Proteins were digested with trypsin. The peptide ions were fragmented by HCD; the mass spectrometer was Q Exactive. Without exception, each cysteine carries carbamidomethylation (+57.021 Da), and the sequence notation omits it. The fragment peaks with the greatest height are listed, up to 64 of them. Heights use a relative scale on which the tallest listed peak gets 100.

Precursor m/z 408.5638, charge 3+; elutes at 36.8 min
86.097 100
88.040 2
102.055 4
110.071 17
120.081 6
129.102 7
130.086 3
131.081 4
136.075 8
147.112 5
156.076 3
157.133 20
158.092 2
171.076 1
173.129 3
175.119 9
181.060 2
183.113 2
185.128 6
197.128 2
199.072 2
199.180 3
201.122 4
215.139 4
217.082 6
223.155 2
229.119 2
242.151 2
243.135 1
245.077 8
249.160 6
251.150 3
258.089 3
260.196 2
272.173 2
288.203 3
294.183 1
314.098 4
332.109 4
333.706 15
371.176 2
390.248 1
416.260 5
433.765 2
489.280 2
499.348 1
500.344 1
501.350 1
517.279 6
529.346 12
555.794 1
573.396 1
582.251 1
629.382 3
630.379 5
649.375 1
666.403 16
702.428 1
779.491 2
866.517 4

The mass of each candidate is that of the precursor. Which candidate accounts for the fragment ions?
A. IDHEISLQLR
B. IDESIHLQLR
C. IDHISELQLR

Choose B, IDESIHLQLR. b and y ion matches: 6 for A, 12 for B and 6 for C.

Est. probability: 0.99
Matched peaks:
86.097: immonium L/I
88.040: immonium D
102.055: immonium E
110.071: immonium H
158.092: y(1)-NH3
175.119: y(1)
199.072: int(ES-H2O)
201.122: a(2)
217.082: int(ES)
223.155: int(IH-CO)
229.119: b(2)
242.151: int(LQ)
245.077: int(DE)
251.150: int(IH)
288.203: y(2)
314.098: int(DES-H2O)
332.109: int(DES)
333.706: y(5)++
390.248: y(6)++
416.260: y(3)
433.765: y(7)++
489.280: y(8)-H2O++
529.346: y(4)
555.794: y(9)++
649.375: y(5)-NH3
666.403: y(5)
779.491: y(6)
866.517: y(7)